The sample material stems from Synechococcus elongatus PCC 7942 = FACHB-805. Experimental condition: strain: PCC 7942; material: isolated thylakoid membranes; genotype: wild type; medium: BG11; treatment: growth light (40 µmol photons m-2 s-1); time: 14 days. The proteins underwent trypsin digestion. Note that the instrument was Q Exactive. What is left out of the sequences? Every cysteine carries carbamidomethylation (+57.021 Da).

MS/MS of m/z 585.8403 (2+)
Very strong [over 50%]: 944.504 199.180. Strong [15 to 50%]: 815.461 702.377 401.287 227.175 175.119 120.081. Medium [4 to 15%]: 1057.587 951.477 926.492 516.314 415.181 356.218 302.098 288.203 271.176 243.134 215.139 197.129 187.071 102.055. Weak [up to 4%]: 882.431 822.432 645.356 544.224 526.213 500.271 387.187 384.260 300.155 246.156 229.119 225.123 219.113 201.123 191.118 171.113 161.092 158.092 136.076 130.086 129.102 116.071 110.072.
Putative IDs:
1. LIELGEDILR: secure, 99%
PTMs: none | Chemical formula: C52H91N13O17 | Matched intensity: 87% | Protein match: DhnA (SEB0018, Q935X8) | Position in protein: 185-194 | Residues whose order the peaks leave open: none
Fragment annotation:
175.119  y1
288.203  y2
401.287  y3
516.314  y4
645.356  y5
702.377  y6
815.461  y7
944.504  y8
1057.587  y9
227.175  b2
356.218  b3
158.092  y1-NH3
271.176  y2-NH3
384.260  y3-NH3
926.492  y8-H2O
199.180  a2
171.113  internal LG
187.071  internal GE
201.123  internal DI-CO
215.139  internal IE-CO
225.123  internal IE-H2O
229.119  internal DI
243.134  internal IE
300.155  internal ELG
302.098  internal GED
415.181  internal LGED
102.055  imm(E)